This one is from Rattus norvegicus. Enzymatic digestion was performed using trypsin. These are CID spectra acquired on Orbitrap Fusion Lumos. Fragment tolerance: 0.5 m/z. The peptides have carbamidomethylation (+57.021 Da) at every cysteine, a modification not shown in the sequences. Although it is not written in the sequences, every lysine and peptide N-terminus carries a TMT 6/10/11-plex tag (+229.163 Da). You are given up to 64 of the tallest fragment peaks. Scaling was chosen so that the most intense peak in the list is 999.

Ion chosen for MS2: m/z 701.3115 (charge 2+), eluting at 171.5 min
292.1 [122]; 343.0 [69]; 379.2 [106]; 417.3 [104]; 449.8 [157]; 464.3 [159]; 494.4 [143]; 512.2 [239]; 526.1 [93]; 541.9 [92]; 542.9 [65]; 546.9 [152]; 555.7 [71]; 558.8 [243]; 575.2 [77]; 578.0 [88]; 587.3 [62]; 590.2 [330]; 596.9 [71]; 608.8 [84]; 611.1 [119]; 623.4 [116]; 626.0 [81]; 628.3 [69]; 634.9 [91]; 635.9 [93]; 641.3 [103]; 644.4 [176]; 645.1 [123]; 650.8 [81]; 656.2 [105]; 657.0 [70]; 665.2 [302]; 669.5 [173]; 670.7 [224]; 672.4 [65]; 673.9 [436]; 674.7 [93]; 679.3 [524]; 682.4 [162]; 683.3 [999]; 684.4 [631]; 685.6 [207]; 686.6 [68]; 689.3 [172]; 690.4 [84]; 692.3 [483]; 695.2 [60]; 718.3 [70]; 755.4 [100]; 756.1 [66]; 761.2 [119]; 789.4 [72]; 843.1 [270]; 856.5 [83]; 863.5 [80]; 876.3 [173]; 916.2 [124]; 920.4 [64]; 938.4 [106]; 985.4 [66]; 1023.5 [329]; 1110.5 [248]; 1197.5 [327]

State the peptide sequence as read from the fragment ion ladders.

Precursor m/z = 701.3115, charge = 2+, neutral mass = 1400.608 Da.

From a start of water plus a proton (19.018), the y ions read from the C-terminal end:
y2 292.1: +273.1 = a gap, perhaps C(+57.02) + L/I, or S + W
y3 379.2: +87.1 = S
y4 526.1: +146.9 = F
y5 641.3: +115.2 = D
y? 938.4: +297.1 = a gap, perhaps C(+57.02) + H
Whole peptide (MH+) minus the last y ion: 463.2 = a gap, perhaps A + Y, or F + S, or H + P, or M(+15.99) + S, after taking off the terminal +229.16

In the b series, reading runs from the N-terminus and begins at a proton (1.007):
b2 464.3: +463.3 = a gap, perhaps A + Y, or F + S, or H + P, or M(+15.99) + S, after taking off the terminal +229.16
b4 690.4: +226.1 = a gap, perhaps E + P, or L/I + L/I
b5 761.2: +70.8 = A
b6 876.3: +115.1 = D
b7 1023.5: +147.2 = F
b8 1110.5: +87.0 = S
b9 1197.5: +87.0 = S
What remains between the final b ion and the whole peptide (MH+, less water)? 186.1 = W

Result: [gap 463.3][gap 226.1]ADFSSW, incomplete where a mass is shown.

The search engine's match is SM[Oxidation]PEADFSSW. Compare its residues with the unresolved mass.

Gap 463.3 -> [TMT6plex]-SM[Oxidation] (463.230)
Gap 226.1 -> PE (226.095)
Its calculated mass is 1400.612 Da, and the precursor gives 1400.608.

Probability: 0.99
Fragment matches:
292.1  y2
379.2  y3
526.1  y4
641.3  y5
938.4  y8
464.3  b2
690.4  b4
761.2  b5
876.3  b6
1023.5  b7
1110.5  b8
1197.5  b9
920.4  y8-H2O
672.4  b4-H2O
692.3  prec-H2O^2